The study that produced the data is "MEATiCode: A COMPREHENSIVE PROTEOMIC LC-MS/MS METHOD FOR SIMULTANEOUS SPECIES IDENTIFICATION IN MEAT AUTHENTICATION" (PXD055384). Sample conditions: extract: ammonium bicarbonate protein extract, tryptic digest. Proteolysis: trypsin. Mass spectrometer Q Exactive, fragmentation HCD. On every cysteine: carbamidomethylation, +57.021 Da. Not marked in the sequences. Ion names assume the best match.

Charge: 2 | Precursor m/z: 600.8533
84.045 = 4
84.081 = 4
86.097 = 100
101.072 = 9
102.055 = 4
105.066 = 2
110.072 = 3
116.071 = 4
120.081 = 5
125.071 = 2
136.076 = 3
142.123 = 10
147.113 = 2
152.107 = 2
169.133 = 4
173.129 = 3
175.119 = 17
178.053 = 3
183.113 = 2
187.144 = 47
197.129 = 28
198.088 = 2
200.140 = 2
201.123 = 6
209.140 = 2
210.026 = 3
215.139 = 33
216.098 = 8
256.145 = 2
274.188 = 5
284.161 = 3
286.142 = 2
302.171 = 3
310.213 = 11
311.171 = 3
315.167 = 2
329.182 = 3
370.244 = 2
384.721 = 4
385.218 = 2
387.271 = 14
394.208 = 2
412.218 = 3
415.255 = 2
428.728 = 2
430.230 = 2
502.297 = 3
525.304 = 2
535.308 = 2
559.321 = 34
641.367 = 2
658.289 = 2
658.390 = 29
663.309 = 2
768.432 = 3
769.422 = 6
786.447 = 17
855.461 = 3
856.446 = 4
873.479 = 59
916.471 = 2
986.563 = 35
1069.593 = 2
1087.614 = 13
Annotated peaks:
175.12,y1
274.19,y2
387.27,y3
502.30,y4
559.32,y5
658.39,y6
786.45,y7
873.48,y8
986.56,y9
1087.61,y10
215.14,b2
415.26,b4
370.24,y3-NH3
641.37,y6-NH3
768.43,y7-H2O
769.42,y7-NH3
384.72,y7-H2O++
385.22,y7-NH3++
855.46,y8-H2O
856.45,y8-NH3
428.73,y8-NH3++
1069.59,y10-H2O
535.31,y10-H2O++
197.13,b2-H2O
310.21,b3-H2O
525.30,b5-H2O
187.14,a2
173.13,LS-CO internal
183.11,LS-H2O internal
198.09,SQ-H2O internal
201.12,LS internal
216.10,SQ internal
284.16,TLS-H2O internal
286.14,GDI internal
302.17,TLS internal
311.17,LSQ-H2O internal
315.17,SQV internal
329.18,LSQ internal
430.23,TLSQ internal
84.05,imm(Q-NH3)
86.10,imm(L/I)
101.07,imm(Q)
Potential peptides:
1) ITLSQVGDIVR [strong, 95%]
Mods: none
Elemental formula: C52H93N15O17
Calculated mass: 1199.6874 Da
Error: +3.9 ppm
Explained intensity: 89%
Backbone bonds with an ion: 10 of 10
Measured neutral mass: 1199.692 Da
Order taken from the database: none